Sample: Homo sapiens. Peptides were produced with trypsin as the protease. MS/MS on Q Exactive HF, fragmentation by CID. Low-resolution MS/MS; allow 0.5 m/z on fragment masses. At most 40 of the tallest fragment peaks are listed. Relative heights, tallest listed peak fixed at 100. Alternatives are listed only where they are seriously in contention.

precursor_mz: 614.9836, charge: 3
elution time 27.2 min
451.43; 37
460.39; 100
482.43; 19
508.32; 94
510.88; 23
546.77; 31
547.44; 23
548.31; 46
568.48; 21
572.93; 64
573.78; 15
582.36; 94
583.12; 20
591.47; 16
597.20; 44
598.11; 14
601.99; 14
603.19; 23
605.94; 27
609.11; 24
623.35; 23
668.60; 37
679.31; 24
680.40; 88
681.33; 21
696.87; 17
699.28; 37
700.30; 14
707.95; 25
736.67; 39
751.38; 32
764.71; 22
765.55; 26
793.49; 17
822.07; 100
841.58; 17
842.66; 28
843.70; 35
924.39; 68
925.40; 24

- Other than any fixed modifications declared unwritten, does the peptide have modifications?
  Yes, this peptide carries a TMTpro tag on K19.

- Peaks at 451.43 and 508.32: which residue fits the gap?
  Taking the difference yields 56.89, in agreement with glycine (G), residue mass 57.02.

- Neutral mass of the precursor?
  Taking the proton mass 1.00728 off the m/z and then multiplying by 3 gives 1841.929 Da.

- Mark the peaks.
  451.43 [y(1)], 508.32 [y(2)], 623.35 [y(3)], 680.40 [y(4)], 751.38 [y(5)], 460.39 [y(7)²⁺], 572.93 [y(10)²⁺], 679.31 [y(12)²⁺], 707.95 [y(13)²⁺], 736.67 [y(14)²⁺], 793.49 [y(16)²⁺], 822.07 [y(17)²⁺], 548.31 [y(17)³⁺], 699.28 [b(9)], 924.39 [b(12)], 546.77 [b(14)²⁺], 582.36 [b(15)²⁺], 668.60 [b(17)²⁺], 696.87 [b(18)²⁺], 601.99 [b(16)-H2O²⁺], 609.11 [parent-H2O³⁺], 681.33 [y(4) isotope], 700.30 [b(9) isotope], 925.40 [b(12) isotope]

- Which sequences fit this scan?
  {"AEGGGGGGRPGAPAAGDGK[TMTpro]": "99%"}